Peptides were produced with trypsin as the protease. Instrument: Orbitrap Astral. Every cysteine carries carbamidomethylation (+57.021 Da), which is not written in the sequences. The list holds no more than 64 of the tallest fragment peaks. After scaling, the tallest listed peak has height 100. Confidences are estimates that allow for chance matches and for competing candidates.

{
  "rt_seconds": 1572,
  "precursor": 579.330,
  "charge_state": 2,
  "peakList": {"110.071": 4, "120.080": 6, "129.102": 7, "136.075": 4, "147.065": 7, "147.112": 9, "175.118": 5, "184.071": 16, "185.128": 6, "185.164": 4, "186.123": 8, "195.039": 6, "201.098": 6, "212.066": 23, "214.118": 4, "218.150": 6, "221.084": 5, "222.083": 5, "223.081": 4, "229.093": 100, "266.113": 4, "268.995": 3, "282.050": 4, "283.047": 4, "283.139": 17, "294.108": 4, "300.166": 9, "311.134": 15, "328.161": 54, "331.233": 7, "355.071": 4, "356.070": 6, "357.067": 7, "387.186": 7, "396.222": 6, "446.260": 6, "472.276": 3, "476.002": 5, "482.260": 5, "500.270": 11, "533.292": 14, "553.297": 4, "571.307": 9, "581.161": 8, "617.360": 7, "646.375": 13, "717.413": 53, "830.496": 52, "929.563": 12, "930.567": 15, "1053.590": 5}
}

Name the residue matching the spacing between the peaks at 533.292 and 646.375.
The observed gap, 113.083, agrees with the residue mass of leucine or isoleucine (L/I), 113.084.

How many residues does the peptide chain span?
Length: 11 residues.

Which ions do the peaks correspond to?
b_2 at 229.093, b_3 at 328.161, y_7 at 717.413, y_8 at 830.496, b_2-NH3 at 212.066, b_3-NH3 at 311.134, y_5 at 533.292, y_6 at 646.375, y_9 at 929.563, a_3 at 300.166, y_1 at 147.112, int(NV-CO) at 186.123, int(ALSD) at 387.186, y_3 at 331.233, y_1-H2O at 129.102, int(LA) at 185.128, y_2 at 218.150, a_2 at 201.098, y_4 at 446.260, int(NV) at 214.118

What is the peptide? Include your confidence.
- NNVLALSDLAK (confident)

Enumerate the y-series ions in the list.
y1, y2, y3, y4, y5, y6, y7, y8 and y9.